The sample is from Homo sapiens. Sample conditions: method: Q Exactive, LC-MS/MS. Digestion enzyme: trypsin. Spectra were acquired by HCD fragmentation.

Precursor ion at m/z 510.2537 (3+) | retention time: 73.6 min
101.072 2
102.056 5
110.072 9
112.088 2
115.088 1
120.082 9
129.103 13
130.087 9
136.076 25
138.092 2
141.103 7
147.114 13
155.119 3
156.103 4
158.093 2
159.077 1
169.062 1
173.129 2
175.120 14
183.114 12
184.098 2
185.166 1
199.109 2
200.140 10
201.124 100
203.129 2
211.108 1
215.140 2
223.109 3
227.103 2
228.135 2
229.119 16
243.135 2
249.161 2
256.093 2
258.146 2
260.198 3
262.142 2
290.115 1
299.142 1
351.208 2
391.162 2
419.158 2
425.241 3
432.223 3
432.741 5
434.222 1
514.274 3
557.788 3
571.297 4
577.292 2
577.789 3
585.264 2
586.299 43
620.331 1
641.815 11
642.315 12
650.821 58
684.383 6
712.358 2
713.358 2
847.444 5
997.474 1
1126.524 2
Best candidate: DLEGSYYLRQER (confidence 99%)
Modified residues: none
Formula: C66H101N19O23
Calculated monoisotopic mass: 1527.7318 Da
Precursor error: +4.9 ppm
Neutral mass: 1527.739 Da
Order not shown by the fragments: D1-L2, L8-R9, Q10-E11
Labelled peaks:
101.072 2 imm. Q
102.056 5 imm. E
110.072 9 ?
112.088 2 imm. R-17
115.088 1 ?
120.082 9 ?
129.103 13 ?
130.087 9 ?
136.076 25 imm. Y
138.092 2 ?
141.103 7 ?
147.114 13 ?
155.119 3 ?
156.103 4 ?
158.093 2 y1-17
159.077 1 ?
169.062 1 ?
173.129 2 ?
175.120 14 y1
183.114 12 ?
184.098 2 ?
185.166 1 ?
199.109 2 ?
200.140 10 ?
201.124 100 a2
203.129 2 ?
211.108 1 b2-18
215.140 2 internal LE-28
223.109 3 ?
227.103 2 ?
228.135 2 ?
229.119 16 b2
243.135 2 internal LE
249.161 2 ?
256.093 2 ?
258.146 2 ?
260.198 3 ?
262.142 2 ?
290.115 1 ?
299.142 1 ?
351.208 2 y5^2
391.162 2 ?
419.158 2 ?
425.241 3 ?
432.223 3 y3
432.741 5 y6^2
434.222 1 ?
514.274 3 y7^2
557.788 3 y8^2
571.297 4 y4-17
577.292 2 y9-18^2
577.789 3 y9-17^2
585.264 2 ?
586.299 43 y9^2
620.331 1 ?
641.815 11 y10-18^2
642.315 12 y10-18^2 iso1
650.821 58 y10^2
684.383 6 y5-17
712.358 2 ?
713.358 2 ?
847.444 5 y6-17
997.474 1 ?
1126.524 2 ?